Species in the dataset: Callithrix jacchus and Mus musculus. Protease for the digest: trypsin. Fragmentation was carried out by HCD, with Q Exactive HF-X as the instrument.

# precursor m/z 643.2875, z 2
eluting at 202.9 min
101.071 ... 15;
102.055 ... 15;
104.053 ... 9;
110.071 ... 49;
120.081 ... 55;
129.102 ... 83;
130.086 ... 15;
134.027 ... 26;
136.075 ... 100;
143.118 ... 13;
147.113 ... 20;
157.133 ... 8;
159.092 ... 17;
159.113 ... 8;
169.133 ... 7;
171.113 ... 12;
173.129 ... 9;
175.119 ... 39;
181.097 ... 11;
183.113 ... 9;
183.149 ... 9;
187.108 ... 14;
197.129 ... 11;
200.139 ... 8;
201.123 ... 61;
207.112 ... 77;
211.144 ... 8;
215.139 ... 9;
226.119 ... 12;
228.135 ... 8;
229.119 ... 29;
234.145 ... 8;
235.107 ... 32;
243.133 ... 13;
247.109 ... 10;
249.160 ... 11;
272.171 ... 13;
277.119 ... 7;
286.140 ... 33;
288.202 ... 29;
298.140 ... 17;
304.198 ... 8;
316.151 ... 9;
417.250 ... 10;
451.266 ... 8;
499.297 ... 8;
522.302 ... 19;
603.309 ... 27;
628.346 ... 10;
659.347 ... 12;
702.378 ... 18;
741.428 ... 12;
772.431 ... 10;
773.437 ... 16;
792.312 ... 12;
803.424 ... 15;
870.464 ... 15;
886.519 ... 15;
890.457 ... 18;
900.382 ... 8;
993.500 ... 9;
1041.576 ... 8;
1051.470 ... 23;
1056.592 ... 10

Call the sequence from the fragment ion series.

Precursor neutral mass is 1284.560 Da (m/z 643.2875, charge state 2+).

y fragments, read from the C-terminus, starting with one water and one proton (19.018):
y1 175.119: +156.101 = R
y2 288.202: +113.083 = L/I
y3 417.250: +129.048 = E
y5 603.309: +186.059 = a gap (could be A + D, or E + G, in either order)
y6 702.378: +99.069 = V
y7 803.424: +101.046 = T
y8 890.457: +87.033 = S
y9 1051.470: +161.013 = C(+58.01)
From the end of the y ladder to the whole peptide (MH+): 234.10 = a gap (could be A + Y, or F + S, or H + P, in either order)

Sequence with mass gaps: <234.10>C(+58.01)STV<186.059>ELR. L stands for leucine or isoleucine, which have the same mass.

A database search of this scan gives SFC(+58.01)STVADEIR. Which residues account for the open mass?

234.10 Da is SF, whose residues add up to 234.100.
186.059 Da is AD, whose residues add up to 186.064.
Whole peptide: calculated 1284.566 Da, measured 1284.560.

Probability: 0.99
What each peak is:
m/z 175.12: y1
m/z 288.20: y2
m/z 417.25: y3
m/z 603.31: y5
m/z 702.38: y6
m/z 803.42: y7
m/z 890.46: y8
m/z 1051.47: y9
m/z 235.11: b2
m/z 207.11: a2
m/z 286.14: internal VAD
m/z 102.06: immonium E
m/z 120.08: immonium F